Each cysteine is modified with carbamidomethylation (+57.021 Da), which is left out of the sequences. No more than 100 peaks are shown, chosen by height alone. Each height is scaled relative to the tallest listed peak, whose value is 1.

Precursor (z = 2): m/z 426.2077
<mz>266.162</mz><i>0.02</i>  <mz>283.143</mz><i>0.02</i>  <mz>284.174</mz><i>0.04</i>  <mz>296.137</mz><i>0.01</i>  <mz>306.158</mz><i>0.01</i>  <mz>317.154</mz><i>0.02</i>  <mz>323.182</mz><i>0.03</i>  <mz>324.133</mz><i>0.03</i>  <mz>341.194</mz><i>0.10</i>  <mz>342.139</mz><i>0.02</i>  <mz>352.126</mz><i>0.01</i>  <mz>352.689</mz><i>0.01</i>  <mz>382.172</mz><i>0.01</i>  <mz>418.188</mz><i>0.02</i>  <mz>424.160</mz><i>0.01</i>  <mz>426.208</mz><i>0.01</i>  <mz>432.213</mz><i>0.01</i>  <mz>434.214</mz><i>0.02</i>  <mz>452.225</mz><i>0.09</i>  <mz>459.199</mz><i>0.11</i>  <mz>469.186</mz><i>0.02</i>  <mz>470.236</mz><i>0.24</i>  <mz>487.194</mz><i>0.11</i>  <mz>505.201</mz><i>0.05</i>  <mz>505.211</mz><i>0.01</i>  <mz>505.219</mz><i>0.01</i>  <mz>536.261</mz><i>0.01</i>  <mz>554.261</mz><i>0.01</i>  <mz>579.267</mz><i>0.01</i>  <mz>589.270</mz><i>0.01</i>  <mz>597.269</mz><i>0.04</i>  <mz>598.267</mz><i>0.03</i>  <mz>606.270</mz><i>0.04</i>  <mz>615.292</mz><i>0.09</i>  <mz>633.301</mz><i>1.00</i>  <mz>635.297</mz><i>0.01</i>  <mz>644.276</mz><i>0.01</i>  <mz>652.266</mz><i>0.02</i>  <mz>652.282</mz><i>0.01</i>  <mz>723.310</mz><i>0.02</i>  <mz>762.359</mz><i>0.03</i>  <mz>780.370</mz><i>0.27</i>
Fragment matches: y2+ (284.17), y3+ (341.19), y4+ (470.24), y5+ (633.30), y5++ (317.15), y6+ (780.37), y2-H2O+ (266.16), y3-H2O+ (323.18), y4-H2O+ (452.23), y5-H2O+ (615.29), y6-H2O+ (762.36), p++ (426.21), internal EGH (324.13), internal YEGH (487.19)
Best candidate: AFYEGHK - high, 99%
Modifications: none
Elemental formula: C40H54N10O11
Theoretical neutral mass: 850.3974 Da
Error: +4.1 ppm
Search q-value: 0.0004
Neutral mass: 850.401 Da

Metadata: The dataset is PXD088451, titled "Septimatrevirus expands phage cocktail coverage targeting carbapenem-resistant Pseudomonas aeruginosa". Proteolysis was carried out with trypsin. Note that the instrument was timsTOF HT.